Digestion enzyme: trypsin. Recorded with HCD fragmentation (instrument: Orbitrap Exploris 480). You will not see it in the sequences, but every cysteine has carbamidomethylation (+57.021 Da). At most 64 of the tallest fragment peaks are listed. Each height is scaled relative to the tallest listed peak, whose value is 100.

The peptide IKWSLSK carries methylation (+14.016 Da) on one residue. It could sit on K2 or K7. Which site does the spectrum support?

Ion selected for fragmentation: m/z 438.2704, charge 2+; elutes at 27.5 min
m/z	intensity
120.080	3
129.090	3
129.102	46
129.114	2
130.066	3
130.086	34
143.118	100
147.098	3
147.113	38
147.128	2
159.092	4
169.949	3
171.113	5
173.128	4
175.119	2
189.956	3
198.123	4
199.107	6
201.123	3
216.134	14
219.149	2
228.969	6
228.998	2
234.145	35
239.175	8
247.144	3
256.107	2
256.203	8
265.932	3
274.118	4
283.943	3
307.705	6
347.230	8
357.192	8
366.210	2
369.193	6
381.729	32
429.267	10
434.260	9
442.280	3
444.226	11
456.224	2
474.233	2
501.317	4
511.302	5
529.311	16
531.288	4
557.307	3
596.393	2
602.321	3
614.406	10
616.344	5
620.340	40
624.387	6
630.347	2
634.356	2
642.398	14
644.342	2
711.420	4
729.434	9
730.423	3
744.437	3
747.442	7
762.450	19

K2 accounts for y1 at 147.113, y2 at 234.145 and y5 at 620.340, which K7 cannot do. It sits on K2: IK[+14.0157]WSLSK.

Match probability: 90%
Matched peaks: y1-H2O at 129.102, y1-NH3 at 130.086, y1 at 147.113, imm(W) at 159.092, int. SL-CO at 173.128, int. SL at 201.123, y2-H2O at 216.134, y2 at 234.145, b2-NH3 at 239.175, int. WS-H2O at 256.107, b2 at 256.203, int. WS at 274.118, y3 at 347.230, y6^2 at 381.729, parent-H2O^2 at 429.267, y4 at 434.260, b3 at 442.280, int. WSLS at 474.233, a4 at 501.317, b4-H2O at 511.302, b4 at 529.311, a5 at 614.406, y5 at 620.340, b5-H2O at 624.387, b5 at 642.398, b6-H2O at 711.420, b6 at 729.434, y6-H2O at 744.437, y6 at 762.450